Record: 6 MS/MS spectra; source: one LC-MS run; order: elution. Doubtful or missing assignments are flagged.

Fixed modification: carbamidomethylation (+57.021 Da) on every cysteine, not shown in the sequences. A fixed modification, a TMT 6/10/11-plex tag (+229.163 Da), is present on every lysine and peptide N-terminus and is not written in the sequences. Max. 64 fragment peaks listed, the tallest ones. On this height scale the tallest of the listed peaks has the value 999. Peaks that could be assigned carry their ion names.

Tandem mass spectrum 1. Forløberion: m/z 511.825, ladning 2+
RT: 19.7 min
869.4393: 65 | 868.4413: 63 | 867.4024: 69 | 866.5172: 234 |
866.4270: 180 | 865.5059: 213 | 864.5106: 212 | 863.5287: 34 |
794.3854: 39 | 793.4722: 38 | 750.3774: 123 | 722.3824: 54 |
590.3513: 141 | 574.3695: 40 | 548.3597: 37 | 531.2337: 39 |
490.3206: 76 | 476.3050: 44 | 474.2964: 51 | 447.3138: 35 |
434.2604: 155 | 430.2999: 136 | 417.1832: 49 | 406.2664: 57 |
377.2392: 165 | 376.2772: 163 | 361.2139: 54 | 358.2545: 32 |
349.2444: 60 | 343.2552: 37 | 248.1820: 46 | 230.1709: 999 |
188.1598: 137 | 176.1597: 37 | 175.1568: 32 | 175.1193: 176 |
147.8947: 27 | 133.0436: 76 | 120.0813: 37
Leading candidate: unknown

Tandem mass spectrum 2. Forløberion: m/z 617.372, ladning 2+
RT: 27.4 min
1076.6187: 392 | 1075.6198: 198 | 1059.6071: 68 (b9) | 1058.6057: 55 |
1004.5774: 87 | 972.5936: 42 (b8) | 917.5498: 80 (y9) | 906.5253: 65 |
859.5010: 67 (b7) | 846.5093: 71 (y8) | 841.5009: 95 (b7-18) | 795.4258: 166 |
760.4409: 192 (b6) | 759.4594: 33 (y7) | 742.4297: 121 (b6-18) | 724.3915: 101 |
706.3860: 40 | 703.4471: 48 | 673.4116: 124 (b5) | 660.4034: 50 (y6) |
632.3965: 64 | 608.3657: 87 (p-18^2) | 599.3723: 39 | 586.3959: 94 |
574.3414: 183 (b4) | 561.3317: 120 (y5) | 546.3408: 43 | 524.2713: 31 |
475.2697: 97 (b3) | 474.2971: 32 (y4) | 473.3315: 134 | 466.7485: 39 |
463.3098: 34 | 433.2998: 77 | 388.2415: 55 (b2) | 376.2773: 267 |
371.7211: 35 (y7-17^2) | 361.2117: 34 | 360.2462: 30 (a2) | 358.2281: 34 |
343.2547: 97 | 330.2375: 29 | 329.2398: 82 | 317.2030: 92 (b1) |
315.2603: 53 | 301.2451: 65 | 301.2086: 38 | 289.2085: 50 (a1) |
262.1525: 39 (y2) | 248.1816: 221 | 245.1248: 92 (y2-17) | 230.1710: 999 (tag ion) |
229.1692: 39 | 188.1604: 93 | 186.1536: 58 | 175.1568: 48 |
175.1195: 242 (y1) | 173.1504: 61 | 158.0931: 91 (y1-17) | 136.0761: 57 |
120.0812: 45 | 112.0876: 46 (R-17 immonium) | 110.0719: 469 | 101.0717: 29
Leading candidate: SASVVSVISR
Conf.: high, 99%
Runners-up: none found
Modifications: only the fixed ones

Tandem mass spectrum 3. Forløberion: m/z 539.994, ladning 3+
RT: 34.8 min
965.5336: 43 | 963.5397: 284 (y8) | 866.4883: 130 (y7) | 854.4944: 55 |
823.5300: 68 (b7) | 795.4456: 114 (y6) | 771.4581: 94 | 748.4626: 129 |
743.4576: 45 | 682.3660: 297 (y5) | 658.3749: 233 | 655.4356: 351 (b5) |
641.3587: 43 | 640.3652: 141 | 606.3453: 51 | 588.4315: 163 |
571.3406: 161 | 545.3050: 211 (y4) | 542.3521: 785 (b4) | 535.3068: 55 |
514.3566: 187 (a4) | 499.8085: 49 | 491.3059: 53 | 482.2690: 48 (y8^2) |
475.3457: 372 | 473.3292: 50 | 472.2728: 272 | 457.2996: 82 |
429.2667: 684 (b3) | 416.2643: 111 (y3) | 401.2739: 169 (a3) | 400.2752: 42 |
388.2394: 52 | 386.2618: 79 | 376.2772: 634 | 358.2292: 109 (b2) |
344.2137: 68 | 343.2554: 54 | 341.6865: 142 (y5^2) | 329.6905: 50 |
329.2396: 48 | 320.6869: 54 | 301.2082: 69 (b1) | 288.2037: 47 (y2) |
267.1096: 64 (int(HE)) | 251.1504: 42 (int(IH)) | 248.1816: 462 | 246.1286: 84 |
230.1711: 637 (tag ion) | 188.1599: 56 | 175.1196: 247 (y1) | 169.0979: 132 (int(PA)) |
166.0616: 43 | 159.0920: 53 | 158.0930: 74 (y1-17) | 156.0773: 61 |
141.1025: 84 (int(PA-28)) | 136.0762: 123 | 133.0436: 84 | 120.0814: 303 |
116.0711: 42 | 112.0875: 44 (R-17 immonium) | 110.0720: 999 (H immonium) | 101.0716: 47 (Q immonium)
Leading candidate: AGALLPAIHEQLR
Conf.: high, 99%
Runners-up: none found
Modifications: only the fixed ones

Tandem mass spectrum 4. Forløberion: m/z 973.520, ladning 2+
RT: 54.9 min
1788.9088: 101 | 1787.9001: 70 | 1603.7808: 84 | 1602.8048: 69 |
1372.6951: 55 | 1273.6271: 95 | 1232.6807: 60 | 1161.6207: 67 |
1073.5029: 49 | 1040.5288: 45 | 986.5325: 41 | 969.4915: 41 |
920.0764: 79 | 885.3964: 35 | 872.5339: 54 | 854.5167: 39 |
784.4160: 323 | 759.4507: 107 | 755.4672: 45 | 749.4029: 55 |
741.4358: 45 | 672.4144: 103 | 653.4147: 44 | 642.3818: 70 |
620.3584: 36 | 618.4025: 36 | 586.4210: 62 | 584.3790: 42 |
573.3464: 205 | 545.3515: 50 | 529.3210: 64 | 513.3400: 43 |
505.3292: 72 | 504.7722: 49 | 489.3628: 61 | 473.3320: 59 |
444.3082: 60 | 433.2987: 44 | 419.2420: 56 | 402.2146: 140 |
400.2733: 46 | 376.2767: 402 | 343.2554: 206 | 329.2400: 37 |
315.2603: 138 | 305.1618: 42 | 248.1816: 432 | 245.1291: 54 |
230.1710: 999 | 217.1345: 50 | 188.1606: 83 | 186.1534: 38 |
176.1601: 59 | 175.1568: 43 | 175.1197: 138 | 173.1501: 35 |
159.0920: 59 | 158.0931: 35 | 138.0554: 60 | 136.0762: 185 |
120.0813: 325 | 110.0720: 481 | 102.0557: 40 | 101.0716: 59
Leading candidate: no reliable match

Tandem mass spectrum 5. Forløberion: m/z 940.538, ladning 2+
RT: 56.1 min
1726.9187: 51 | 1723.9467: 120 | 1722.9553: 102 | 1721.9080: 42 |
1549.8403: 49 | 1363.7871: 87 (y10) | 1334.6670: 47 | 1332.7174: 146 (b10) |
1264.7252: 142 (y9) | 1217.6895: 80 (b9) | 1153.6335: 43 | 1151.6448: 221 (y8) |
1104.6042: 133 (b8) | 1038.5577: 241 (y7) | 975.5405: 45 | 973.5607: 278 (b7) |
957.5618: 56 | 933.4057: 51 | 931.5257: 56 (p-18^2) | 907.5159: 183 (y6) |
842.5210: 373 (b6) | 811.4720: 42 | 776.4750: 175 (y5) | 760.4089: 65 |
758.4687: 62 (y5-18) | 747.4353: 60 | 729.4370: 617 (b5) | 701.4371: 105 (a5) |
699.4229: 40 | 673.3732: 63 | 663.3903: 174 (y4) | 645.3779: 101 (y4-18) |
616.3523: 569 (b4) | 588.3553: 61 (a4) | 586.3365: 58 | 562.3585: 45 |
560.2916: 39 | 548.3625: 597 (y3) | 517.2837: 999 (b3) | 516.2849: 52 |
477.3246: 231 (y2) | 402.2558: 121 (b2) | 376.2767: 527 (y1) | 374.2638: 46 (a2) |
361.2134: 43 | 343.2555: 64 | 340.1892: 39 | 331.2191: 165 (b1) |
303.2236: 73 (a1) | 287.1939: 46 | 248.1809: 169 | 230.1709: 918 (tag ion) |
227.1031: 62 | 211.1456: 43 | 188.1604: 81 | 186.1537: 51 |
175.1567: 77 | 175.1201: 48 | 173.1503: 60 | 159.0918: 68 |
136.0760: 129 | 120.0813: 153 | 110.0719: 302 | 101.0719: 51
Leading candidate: TADVIIMMLDATK
Conf.: high, 99%
Runners-up: none found
Modifications: only the fixed ones

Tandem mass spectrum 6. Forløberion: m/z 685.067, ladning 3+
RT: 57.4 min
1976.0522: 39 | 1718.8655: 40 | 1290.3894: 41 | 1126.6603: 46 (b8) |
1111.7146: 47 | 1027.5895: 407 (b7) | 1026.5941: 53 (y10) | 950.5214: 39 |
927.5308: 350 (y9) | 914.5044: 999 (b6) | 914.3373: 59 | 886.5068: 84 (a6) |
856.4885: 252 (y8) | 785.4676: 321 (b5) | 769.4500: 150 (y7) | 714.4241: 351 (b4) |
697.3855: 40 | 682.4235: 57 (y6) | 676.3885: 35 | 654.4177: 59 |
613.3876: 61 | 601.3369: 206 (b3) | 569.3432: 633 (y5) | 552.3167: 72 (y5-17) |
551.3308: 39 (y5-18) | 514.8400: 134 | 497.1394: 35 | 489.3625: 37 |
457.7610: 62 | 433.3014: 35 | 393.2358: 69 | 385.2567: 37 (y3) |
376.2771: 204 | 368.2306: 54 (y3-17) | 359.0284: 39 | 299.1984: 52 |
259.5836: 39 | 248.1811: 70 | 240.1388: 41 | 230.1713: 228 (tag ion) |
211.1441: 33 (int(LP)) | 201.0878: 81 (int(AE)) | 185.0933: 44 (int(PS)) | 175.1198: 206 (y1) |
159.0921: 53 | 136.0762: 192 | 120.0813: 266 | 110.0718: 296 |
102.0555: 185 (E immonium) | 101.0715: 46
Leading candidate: LEEIAELVASSLPSPLR
Conf.: high, 99%
Runners-up: none found
Modifications: only the fixed ones

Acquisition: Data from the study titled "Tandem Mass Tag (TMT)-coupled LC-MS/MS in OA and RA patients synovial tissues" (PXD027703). The specimen is from Homo sapiens. Conditions of this sample: run type: fraction series; material: synovial tissue; mixed groups: rheumatoid arthritis pools and osteoarthritis pools; extract: high pH reversed-phase peptide fraction. Proteins were proteolysed with trypsin. Instrument: Q Exactive (fragmentation by HCD).